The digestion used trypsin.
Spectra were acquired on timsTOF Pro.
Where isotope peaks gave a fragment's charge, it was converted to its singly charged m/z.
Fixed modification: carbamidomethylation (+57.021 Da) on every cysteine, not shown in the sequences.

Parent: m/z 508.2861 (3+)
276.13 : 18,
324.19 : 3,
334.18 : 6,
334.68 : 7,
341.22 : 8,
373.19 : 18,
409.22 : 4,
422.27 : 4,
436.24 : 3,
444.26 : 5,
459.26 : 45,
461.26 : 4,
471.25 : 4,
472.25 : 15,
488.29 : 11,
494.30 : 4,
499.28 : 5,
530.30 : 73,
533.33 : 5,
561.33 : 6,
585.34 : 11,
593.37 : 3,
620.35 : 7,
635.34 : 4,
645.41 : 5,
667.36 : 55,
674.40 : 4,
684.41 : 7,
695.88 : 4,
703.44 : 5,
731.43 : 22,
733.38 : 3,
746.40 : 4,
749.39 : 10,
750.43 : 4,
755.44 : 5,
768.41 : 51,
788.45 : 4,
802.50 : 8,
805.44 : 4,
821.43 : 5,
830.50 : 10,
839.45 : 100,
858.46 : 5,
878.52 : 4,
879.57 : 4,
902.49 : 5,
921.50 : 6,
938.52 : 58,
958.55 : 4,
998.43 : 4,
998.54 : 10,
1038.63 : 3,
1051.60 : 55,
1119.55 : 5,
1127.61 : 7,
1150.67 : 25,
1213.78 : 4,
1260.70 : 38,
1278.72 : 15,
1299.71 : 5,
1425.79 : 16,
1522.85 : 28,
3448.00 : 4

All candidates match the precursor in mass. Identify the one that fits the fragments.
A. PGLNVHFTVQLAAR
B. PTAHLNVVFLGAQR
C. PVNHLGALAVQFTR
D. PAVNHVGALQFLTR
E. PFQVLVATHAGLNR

Option E. Counting the matched b and y ions gives 1 for A, 1 for B, 1 for C, 2 for D and 16 for E.

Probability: 0.99
Annotated peaks: FQ internal 276.13, y6²⁺ 334.18, QVL internal 341.22, b3 373.19, VATH internal 409.22, a4 444.26, y4 459.26, b4 472.25, FQVL internal 488.29, y5 530.30, b5 585.34, y6 667.36, b6 684.41, b7 755.44, y7 768.41, y8-H2O 821.43, y8 839.45, y9-NH3 921.50, y9 938.52, y10 1051.60, y11 1150.67, y12 1278.72, y13 1425.79